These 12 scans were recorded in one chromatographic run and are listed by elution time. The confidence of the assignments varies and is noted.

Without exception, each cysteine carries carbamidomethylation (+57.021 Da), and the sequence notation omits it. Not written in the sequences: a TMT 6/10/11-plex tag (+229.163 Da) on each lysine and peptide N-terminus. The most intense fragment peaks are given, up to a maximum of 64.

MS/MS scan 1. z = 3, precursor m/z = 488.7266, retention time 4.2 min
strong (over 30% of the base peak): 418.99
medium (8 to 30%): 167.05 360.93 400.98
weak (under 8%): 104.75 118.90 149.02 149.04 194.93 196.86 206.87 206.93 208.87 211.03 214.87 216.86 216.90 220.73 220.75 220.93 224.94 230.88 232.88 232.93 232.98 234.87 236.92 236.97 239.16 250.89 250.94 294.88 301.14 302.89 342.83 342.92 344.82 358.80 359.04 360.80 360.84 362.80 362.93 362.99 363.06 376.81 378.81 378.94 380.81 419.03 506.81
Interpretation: unassigned

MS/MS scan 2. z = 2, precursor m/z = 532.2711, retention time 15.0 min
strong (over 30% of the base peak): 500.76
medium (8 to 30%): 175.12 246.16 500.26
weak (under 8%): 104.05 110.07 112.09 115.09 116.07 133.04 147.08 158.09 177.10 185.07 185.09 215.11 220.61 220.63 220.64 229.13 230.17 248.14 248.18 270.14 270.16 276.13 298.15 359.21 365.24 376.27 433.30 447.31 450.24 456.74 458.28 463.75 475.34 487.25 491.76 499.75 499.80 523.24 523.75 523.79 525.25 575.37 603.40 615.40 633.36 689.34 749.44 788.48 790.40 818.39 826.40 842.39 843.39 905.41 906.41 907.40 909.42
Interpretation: EGWSEAR
Conf.: fair, 65%
Other candidates: anything else (speculative, 35%)
Peak annotations: 175.12: y1, 246.16: y2, 359.21: b1, 689.34: b4, 818.39: b5, 158.09: y1-17, 229.13: y2-17, 790.40: a5, 112.09: imm(R-17), 230.17: whole tag

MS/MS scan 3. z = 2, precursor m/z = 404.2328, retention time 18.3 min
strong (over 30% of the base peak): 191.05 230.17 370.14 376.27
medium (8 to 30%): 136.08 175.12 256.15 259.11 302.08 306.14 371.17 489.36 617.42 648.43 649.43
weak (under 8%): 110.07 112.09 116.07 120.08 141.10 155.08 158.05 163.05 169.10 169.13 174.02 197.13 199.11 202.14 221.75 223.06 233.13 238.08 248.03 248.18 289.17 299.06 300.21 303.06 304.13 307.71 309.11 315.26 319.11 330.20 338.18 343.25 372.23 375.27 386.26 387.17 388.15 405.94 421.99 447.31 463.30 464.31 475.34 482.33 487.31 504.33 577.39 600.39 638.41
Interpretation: unassigned

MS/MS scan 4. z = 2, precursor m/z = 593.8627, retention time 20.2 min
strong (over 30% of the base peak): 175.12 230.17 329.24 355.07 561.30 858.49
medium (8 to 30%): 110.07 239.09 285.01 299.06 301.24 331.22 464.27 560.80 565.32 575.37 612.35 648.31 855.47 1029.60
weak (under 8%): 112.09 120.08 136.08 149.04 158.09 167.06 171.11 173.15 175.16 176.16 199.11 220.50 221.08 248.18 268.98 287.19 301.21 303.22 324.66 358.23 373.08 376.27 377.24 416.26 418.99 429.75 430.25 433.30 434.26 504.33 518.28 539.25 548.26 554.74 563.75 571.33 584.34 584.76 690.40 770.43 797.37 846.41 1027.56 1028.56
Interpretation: VPADAAGK
Conf.: good, 90%
Modifications: only the fixed ones
Peak annotations: 376.27: y1, 433.30: y2, 504.33: y3, 575.37: y4, 690.40: y5, 858.49: y7, 429.75: y7^2+, 329.24: b1, 612.35: b4, 301.24: a1, 230.17: whole tag, 430.25: y7^2+ isotope

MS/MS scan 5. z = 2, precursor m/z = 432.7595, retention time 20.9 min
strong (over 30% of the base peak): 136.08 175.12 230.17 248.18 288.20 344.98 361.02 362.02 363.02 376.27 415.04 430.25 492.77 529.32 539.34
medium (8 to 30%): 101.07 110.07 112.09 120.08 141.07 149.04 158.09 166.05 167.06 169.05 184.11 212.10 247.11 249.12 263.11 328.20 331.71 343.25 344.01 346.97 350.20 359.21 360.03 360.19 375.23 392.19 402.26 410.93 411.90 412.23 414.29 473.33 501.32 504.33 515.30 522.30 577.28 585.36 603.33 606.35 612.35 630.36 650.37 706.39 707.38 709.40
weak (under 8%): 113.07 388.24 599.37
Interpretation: unidentified

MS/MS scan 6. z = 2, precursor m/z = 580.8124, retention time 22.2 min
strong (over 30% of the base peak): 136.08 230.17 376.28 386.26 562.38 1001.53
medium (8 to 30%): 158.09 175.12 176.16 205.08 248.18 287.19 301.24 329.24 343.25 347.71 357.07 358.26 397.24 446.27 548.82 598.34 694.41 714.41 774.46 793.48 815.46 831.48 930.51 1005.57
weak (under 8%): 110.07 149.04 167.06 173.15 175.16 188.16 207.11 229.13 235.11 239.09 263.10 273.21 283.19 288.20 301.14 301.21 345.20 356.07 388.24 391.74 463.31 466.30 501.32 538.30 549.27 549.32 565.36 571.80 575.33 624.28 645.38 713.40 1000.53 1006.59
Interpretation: no peptide assigned

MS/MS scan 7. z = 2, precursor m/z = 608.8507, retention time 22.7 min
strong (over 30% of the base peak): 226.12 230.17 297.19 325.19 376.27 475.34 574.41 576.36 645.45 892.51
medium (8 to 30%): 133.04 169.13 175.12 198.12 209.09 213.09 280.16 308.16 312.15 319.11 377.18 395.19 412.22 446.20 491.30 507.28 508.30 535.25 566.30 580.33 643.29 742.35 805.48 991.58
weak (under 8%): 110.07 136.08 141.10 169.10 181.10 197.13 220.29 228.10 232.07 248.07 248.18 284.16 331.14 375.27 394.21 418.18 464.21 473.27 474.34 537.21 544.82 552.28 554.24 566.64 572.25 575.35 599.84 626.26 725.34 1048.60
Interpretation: not identified

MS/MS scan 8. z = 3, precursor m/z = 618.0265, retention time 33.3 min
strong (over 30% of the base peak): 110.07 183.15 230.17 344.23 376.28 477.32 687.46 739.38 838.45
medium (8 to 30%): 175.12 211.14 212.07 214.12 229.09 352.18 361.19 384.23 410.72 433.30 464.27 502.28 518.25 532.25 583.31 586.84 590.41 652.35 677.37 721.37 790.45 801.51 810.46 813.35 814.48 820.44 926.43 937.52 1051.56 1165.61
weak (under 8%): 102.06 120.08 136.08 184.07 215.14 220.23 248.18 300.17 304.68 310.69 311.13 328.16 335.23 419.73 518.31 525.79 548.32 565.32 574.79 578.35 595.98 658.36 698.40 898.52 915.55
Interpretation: unidentified

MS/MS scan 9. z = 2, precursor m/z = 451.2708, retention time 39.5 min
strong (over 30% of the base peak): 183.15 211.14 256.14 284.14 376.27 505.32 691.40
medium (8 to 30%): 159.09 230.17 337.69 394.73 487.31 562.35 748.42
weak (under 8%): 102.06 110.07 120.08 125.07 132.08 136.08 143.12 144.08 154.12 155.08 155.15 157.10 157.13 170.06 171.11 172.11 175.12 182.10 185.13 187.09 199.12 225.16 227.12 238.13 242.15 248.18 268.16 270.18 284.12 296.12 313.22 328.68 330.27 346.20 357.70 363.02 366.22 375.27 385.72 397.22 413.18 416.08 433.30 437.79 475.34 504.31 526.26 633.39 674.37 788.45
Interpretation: no reliable match

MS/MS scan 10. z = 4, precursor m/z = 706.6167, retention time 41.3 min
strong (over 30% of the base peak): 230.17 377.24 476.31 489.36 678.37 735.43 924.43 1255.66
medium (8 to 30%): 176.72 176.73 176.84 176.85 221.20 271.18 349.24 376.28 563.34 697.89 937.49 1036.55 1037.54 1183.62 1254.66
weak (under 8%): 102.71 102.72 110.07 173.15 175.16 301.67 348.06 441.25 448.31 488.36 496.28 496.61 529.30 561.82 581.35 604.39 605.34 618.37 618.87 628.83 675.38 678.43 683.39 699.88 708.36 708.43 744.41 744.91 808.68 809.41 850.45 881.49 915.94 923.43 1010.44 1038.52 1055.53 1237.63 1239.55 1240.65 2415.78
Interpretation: NETFCELDVHNLGAIPQDIRPR
Conf.: good, 85%
Other candidates: anything else (speculative, 15%)
Modifications: only the fixed ones
Peak annotations: 271.18: y4^2+, 881.49: y7, 441.25: y7^2+, 561.82: y10^2+, 618.37: y11^2+, 675.38: y12^2+, 496.28: y13^3+, 529.30: y14^3+, 605.34: y16^3+, 1010.44: b6, 110.07: imm(H), 230.17: whole tag, 618.87: y11^2+ isotope
Apparently also in the isolation window: FVSDMDLK [z=2] - 376.28: y1, 476.31: b2, 489.36: y2, 563.34: b3, 604.39: y3, 678.37: b4, 735.43: y4, 809.41: b5, 850.45: y5, 924.43: b6, 937.49: y6, 1036.55: y7

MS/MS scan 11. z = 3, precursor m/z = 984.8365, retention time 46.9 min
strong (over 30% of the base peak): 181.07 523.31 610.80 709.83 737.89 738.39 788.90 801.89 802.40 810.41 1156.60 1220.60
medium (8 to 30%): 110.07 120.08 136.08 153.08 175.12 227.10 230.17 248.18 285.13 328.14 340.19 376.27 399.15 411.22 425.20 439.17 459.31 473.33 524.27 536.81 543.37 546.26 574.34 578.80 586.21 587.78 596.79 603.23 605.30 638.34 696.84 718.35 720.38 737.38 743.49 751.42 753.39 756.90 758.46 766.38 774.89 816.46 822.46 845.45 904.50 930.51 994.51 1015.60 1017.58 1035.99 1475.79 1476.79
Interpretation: none found

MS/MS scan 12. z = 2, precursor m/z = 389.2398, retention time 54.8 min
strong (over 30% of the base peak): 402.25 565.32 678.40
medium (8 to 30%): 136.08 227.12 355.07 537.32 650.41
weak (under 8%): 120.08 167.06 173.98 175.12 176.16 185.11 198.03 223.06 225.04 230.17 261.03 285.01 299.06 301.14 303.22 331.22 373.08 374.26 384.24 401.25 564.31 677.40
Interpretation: unassigned

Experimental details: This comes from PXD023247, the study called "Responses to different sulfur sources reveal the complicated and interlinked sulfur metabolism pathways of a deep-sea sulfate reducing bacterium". Species of origin: Oceanidesulfovibrio marinus. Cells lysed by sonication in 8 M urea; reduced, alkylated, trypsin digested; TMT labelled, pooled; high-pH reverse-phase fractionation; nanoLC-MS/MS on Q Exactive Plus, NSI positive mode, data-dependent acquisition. Sample details: run type: fraction series; strain: CS1; material: cells. Digest: trypsin. Peptides were fragmented with HCD and the spectra were recorded on Q Exactive Plus.